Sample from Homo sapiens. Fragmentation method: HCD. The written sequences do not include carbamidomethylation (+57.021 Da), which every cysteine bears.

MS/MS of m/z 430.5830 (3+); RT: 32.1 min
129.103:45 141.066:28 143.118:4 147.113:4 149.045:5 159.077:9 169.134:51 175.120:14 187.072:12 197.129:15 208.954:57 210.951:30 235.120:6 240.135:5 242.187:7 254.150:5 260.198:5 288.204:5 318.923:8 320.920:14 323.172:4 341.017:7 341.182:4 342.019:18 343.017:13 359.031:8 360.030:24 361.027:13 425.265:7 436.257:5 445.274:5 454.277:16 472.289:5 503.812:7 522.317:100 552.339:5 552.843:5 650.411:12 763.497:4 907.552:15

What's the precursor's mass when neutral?
With 1.00728 as the proton mass, (m/z − 1.00728) × 3 = 1288.727 Da.

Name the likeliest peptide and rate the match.
1) ADPVGSLKPHLR (0.99)

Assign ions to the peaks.
175.120 y1 +R, 288.204 y2 +L, 425.265 y3 +H, 522.317 y4 +P, 650.411 y5 +K, 763.497 y6 +L, 907.552 y8 +GS, 454.277 y8++, 503.812 y9++ +V, 552.339 y10++ +P, 187.072 b2 +AD, 445.274 y8-H2O++, 159.077 a2, 254.150 internal PVG, 341.182 internal PVGS, 552.843 y10++ isotope

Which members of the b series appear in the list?
b2.